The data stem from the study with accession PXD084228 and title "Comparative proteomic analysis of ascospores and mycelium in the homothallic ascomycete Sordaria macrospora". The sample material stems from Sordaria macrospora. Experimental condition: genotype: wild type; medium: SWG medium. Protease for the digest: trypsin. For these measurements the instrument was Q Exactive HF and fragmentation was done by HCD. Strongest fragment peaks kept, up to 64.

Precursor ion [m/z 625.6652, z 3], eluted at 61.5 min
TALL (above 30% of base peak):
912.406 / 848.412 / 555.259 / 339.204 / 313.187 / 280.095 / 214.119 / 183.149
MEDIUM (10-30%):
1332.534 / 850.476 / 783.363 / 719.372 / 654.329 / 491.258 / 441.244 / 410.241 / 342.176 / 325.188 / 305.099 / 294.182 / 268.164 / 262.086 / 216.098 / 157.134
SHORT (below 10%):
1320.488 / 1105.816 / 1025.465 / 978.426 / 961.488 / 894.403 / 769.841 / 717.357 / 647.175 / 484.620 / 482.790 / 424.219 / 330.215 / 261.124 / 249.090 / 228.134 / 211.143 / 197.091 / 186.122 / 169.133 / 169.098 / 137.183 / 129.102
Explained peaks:
294.182,y2 +FK
555.259,y4 +NM[+15.9949]
654.329,y5 +V
783.363,y6 +E
912.406,y7 +E
214.119,b2 +VN
313.187,b3 +V
441.244,b4 +Q
850.476,b8
129.102,y1-H2O
491.258,y4-CH4SO
719.372,y6-CH4SO
848.412,y7-CH4SO
894.403,y7-H2O
197.091,b2-NH3
424.219,b4-NH3
186.122,a2
183.149,internal PI-CO
211.143,internal PI
228.134,internal VQ
262.086,internal NM[+15.9949]
325.188,internal VQP
339.204,internal QPI
342.176,internal NVQ
410.241,internal PIQA
Proposed sequence: VNVQPIQAIEEVNM[+15.9949]FK
Assignment confidence: confident, 99%
Lower-ranked matches: n/a
Chemical formula: C83H135N21O26S; Calculated mass: 1873.9608 Da; Matched intensity: 72%; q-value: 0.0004; Neutral mass: 1873.974 Da